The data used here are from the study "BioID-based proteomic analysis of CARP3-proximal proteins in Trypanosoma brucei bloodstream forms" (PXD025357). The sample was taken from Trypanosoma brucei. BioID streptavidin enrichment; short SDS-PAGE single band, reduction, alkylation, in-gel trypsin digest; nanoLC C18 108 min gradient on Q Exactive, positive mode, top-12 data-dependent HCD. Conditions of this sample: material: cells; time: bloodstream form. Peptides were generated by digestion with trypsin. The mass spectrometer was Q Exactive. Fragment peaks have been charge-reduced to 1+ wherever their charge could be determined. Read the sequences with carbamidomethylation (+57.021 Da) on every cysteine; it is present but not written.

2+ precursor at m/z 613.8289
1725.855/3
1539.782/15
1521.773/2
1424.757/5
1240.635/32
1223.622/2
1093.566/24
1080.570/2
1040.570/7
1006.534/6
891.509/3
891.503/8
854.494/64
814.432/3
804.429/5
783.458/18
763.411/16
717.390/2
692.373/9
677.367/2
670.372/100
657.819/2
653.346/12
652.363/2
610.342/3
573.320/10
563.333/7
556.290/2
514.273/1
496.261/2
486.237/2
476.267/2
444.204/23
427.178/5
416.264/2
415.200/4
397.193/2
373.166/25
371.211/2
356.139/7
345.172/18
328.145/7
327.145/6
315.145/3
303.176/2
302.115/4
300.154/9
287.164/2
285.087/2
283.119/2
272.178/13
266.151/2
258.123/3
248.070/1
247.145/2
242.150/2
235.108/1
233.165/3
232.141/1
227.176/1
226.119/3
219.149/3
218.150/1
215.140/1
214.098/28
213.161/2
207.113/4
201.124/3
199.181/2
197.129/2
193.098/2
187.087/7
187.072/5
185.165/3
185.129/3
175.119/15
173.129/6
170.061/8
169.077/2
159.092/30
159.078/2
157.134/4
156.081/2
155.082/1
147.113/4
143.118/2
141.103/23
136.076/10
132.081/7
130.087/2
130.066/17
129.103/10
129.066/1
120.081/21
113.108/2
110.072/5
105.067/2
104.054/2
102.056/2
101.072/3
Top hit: WWALPPAMVR
Confidence: high
Modifications: none
Elemental formula: C60H87N15O11S
Precursor error: +0.2 ppm
Taxon: Trypanosoma brucei
Residues the ladder does not order: A7-V9
Peak assignments: 104.05 -> imm(M); 157.13 -> internal AL-CO; 159.09 -> imm(W); 175.12 -> y1; 185.13 -> internal AL; 258.12 -> internal WA; 266.15 -> internal PPA; 287.16 -> y5 2+; 345.17 -> a2; 371.21 -> internal WAL; 373.17 -> b2; 397.19 -> internal PPAM; 444.20 -> b3; 476.27 -> y4; 496.26 -> internal PPAMV; 556.29 -> y5-NH3; 573.32 -> y5; 653.35 -> y6-NH3; 670.37 -> y6; 783.46 -> y7; 854.49 -> y8; 1040.57 -> y9